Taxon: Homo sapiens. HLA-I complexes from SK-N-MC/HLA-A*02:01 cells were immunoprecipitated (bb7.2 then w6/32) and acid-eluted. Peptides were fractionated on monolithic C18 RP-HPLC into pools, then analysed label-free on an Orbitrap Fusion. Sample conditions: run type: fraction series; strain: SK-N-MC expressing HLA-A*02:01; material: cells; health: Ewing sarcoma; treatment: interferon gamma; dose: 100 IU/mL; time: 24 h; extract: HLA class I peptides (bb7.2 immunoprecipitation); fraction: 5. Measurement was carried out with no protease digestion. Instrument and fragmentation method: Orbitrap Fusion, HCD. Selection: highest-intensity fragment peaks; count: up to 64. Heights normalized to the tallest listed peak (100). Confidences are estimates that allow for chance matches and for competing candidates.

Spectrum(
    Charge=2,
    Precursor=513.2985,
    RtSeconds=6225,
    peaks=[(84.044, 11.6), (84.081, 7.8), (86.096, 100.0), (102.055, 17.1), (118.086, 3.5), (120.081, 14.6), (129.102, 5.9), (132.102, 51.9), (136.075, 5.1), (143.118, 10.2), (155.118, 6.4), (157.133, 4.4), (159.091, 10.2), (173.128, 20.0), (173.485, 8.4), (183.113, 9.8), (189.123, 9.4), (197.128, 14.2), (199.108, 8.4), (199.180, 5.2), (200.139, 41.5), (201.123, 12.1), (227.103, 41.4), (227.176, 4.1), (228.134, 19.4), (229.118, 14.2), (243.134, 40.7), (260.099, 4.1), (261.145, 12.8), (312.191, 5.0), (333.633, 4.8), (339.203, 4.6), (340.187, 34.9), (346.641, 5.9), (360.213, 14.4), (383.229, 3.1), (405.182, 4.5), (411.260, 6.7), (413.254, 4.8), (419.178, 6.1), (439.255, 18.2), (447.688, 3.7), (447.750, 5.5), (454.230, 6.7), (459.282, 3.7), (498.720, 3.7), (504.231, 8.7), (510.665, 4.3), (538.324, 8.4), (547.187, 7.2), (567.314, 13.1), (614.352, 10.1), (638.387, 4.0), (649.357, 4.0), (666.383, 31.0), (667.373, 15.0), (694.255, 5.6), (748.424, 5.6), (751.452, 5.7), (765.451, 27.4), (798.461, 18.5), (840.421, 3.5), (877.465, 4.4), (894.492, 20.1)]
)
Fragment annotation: imm(L/I) at 86.10, y1 at 132.10, a2 at 200.14, int PE at 227.10, y2-H2O at 243.13, int LPE at 340.19, b6 at 666.38, b7 at 765.45, b8 at 894.49, b2 at 228.13, y7 at 798.46, int PEIV at 439.26, imm(E) at 102.06, y3 at 360.21, int VE at 229.12, b5 at 567.31, y2 at 261.15, int VE-CO at 201.12, imm(E-H2O) at 84.04, int PEIVV at 538.32, int PE-CO at 199.11, b4 at 454.23, b7-NH3 at 748.42, b8-NH3 at 877.47, b6-NH3 at 649.36, a6 at 638.39, y4 at 459.28
Call: NLPEIVVEL (prob. 0.99)
Chemical formula: C47H80N10O15 | Explained intensity: 69% | Protein's organism: Homo sapiens | Measured neutral mass: 1024.582 Da | Order not fixed by the main ion series: N1-L2, P3-E4